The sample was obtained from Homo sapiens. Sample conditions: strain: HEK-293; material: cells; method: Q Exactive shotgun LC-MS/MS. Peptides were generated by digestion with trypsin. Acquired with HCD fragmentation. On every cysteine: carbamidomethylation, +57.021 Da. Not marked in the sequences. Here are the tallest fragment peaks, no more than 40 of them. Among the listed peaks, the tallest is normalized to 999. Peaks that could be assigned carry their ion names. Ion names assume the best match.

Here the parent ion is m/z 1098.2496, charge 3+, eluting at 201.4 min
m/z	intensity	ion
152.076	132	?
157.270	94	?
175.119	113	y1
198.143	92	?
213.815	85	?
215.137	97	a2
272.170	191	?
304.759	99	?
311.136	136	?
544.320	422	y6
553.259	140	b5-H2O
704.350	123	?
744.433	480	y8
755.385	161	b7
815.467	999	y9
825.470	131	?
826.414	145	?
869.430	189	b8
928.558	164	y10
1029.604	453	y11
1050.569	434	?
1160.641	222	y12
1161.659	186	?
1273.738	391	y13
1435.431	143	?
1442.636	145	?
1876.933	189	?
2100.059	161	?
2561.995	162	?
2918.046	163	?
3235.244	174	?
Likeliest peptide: IEEAQLANPDIPLGPAENFLMTLASIGGLAAR (confidence 90%)
Modified residues: none
Calculated mass: 3291.7173 Da
Share of listed intensity explained: 56%
Cleavages seen: 10 of 31
From protein: FH1/FH2 domain-containing protein 1 (FHOD1, Q9Y613)
Order not fixed by the main ion series: I1-A7, P9-F19, S25-I26, G27-A31